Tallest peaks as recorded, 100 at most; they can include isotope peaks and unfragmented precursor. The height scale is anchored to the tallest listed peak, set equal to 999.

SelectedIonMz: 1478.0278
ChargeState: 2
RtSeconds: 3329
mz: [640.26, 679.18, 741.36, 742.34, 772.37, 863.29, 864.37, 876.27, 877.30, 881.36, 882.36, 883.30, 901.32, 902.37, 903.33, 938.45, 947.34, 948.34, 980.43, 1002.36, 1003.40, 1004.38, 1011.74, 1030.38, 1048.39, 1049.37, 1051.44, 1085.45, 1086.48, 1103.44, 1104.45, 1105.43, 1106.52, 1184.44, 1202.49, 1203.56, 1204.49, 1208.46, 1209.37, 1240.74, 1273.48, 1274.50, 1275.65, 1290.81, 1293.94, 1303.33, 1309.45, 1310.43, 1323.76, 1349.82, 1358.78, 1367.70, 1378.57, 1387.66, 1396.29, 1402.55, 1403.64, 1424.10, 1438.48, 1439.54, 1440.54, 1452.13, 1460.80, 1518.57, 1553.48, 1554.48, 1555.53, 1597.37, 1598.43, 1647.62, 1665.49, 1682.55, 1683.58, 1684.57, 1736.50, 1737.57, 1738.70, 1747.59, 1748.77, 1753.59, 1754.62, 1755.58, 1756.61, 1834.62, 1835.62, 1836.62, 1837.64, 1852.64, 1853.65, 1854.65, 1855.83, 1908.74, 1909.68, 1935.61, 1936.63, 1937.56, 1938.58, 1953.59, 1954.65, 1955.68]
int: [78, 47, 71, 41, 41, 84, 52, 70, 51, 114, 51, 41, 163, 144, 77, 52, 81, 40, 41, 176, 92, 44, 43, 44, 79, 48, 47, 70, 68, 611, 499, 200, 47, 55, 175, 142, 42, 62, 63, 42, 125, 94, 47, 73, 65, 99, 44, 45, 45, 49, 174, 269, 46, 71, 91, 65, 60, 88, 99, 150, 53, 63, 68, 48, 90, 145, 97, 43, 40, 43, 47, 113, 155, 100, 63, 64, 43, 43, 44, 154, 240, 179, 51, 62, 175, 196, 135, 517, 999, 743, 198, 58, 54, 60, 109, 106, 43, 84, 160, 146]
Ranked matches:
1. C(cam)SEC(cam)HSN(deam)ATC(cam)TEDEAVTTC(cam)TC(cam)QEGF [highly likely]
PTMs: carbamidomethylation on C1, carbamidomethylation on C4, deamidation on N7, carbamidomethylation on C10, carbamidomethylation on C19 and carbamidomethylation on C21 | Elemental formula: C112H171N33O51S5 | Share of listed intensity explained: 44% | Bond coverage: 14 of 24 | From protein: Uromodulin (UMOD, P07911) | Location: 32-56 | Species: Homo sapiens | Neutral mass: 2954.041 Da
Explained peaks: 640.26: y5, 741.36: y6, 742.34: y6 isotope, 876.27: b7, 901.32: y7, 947.34: b8, 948.34: b8 isotope, 1002.36: y8, 1003.40: y8 isotope, 1030.38: b9-18, 1048.39: b9, 1049.37: b9 isotope, 1085.45: y9-18, 1103.44: y9, 1104.45: y9 isotope, 1184.44: y10-18, 1202.49: y10, 1203.56: y10 isotope, 1208.46: b10, 1273.48: y11, 1274.50: y11 isotope, 1309.45: b11, 1310.43: b11 isotope, 1402.55: y12, 1403.64: y12 isotope, 1438.48: b12, 1553.48: b13, 1665.49: b14-17, 1682.55: b14, 1736.50: b15-17, 1737.57: b15-17 isotope, 1747.59: y15, 1748.77: y15 isotope, 1753.59: b15, 1834.62: b16-18, 1835.62: b16-17, 1836.62: b16-17 isotope, 1852.64: b16, 1935.61: b17-18, 1936.63: b17-17, 1937.56: b17-17 isotope, 1953.59: b17

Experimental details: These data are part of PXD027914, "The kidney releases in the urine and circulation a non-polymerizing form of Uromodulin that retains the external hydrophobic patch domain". The sample material stems from Homo sapiens. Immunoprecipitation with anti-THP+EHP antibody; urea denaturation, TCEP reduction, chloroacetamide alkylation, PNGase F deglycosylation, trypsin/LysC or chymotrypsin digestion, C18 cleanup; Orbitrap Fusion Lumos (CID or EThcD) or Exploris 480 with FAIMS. The sample: method: Orbitrap Fusion Lumos, chymotrypsin digest, CID. Protein digestion was performed with chymotrypsin. MS/MS fragmentation: CID. Fragment masses are of low resolution, good to about 0.5 m/z.